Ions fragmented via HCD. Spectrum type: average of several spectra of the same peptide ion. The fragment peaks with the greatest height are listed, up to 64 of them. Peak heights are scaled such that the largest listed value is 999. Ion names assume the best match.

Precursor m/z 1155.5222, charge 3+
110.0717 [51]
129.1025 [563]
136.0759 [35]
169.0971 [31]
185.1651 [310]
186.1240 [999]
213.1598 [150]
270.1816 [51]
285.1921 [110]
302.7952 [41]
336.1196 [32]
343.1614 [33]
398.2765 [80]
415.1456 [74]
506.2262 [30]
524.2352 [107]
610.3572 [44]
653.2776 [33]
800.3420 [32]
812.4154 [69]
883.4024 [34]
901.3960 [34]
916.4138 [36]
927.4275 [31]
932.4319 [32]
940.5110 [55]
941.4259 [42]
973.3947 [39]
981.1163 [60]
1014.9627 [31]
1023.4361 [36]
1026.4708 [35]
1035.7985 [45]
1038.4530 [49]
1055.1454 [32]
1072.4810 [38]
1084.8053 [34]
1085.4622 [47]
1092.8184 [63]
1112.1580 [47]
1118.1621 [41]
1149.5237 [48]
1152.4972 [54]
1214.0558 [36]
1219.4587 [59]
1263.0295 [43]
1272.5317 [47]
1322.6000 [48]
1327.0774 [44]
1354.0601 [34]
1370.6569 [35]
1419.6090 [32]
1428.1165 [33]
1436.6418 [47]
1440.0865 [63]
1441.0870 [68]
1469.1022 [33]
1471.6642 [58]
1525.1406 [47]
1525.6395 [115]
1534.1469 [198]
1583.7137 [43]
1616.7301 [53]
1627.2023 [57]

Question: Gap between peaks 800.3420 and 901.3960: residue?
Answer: The distance between the peaks is 101.0540, which fits the residue mass of threonine (T), 101.0477.

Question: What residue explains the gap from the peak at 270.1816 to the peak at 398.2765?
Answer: The residue matching the gap of 128.0949 is lysine (K), residue mass 128.0950.

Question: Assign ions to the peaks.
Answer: {"524.2352": "y5", "653.2776": "y6", "800.3420": "y7", "901.3960": "y8", "1038.4530": "y9", "1152.4972": "y10", "1322.6000": "y12", "1436.6418": "y13", "1583.7137": "y14", "1263.0295": "y22^2", "1327.0774": "y23^2", "1428.1165": "y25^2", "1534.1469": "y27^2", "1084.8053": "y29^3", "213.1598": "b2", "270.1816": "b3", "398.2765": "b4", "610.3572": "b6", "812.4154": "b8", "940.5110": "b9", "1370.6569": "b13", "1616.7301": "b15", "941.4259": "b17^2", "1014.9627": "b18^2", "1214.0558": "b22^2", "343.1614": "y4-H2O", "506.2262": "y5-H2O", "1419.6090": "y13-NH3", "916.4138": "y16-NH3^2", "1525.1406": "y27-H2O^2", "1525.6395": "y27-NH3^2", "185.1651": "a2", "1149.5237": "prec-H2O^3", "186.1240": "internal GK", "285.1921": "internal VGK", "336.1196": "internal YGD", "415.1456": "internal PDSD", "110.0717": "immonium H", "136.0759": "immonium Y"}

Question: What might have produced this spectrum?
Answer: IVGKPDSDKPSMDMDQHFNGINHTFEYGDGI, confident, 99%